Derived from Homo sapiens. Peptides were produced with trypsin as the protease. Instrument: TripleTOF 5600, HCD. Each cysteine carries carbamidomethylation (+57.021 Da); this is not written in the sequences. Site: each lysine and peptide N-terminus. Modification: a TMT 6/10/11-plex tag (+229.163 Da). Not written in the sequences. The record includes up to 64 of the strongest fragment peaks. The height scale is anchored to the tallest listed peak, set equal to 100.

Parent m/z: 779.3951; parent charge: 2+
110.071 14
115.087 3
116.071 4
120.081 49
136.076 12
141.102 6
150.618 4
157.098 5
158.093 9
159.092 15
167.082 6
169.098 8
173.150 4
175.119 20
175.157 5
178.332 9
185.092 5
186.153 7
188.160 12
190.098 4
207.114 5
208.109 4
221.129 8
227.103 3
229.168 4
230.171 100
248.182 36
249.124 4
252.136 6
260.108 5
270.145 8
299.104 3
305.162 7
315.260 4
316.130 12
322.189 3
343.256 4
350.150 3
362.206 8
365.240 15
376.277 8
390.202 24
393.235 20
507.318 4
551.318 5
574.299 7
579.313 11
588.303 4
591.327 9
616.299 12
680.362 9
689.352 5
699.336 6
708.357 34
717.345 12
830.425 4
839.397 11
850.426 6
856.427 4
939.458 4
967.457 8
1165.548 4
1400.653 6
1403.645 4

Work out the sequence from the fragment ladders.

The precursor at m/z 779.3951 with charge 2+ has a neutral mass of 1556.776 Da.

For the y series, read from the C-terminus and start from water plus a proton (19.018):
y1 175.119: +156.101 = R
y2 322.189: +147.070 = F
y ion 591.327: +269.138 = an unresolved gap
y ion 850.426: +259.099 = a gap that could be C(+57.02) + V, or M + Q
y ion 1165.548: +315.122 = a gap that could be E + W
Mass difference, last y ion to MH+: 392.23 = Y with the terminal +229.16

b ladder, read from the N-terminal end, beginning with a proton (1.007):
b1 393.235: +392.228 = Y with the terminal +229.16
b2 579.313: +186.078 = W
b3 708.357: +129.044 = E
b4 839.397: +131.040 = M
b5 967.457: +128.060 = Q

So far the sequence reads YWEMQ{269.138}FR, with masses in place of the unread parts.

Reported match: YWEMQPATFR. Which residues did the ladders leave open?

Gap 269.138 -> PAT (269.138)
The whole peptide comes to 1556.765 Da, against 1556.776 measured.

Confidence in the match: 99%
Interpreted peaks: immonium F = 120.081; immonium Y = 136.076; y1-NH3 = 158.093; immonium W = 159.092; y1 = 175.119; cleaved tag = 230.171; int. PAT-H2O = 252.136; int. PAT = 270.145; y2-NH3 = 305.162; y2 = 322.189; a1 = 365.240; b1 = 393.235; a2 = 551.318; y5-NH3 = 574.299; b2 = 579.313; y5 = 591.327; a3 = 680.362; b3 = 708.357; b4 = 839.397; y7 = 850.426; a5 = 939.458; b5 = 967.457; y9 = 1165.548